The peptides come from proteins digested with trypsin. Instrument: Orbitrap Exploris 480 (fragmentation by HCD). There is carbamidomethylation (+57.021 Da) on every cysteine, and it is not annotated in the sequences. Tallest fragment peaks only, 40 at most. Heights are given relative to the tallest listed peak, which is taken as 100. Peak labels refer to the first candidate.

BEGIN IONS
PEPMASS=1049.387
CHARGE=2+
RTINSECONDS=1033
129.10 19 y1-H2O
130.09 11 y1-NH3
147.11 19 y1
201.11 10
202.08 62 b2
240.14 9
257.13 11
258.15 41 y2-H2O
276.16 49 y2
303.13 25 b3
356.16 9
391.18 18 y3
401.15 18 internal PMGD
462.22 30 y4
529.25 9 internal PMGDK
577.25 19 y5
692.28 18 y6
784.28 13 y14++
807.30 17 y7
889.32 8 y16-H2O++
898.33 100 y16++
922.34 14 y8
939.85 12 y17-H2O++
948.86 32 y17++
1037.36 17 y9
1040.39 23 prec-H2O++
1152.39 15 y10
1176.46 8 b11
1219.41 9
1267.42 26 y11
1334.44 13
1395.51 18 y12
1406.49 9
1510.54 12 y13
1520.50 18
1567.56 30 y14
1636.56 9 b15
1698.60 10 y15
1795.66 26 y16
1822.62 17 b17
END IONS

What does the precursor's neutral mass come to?
2096.759 Da, where the mass equals 2 times (m/z − 1.00728).

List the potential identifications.
SNTPMGDKDDDDDDDADEK (99%)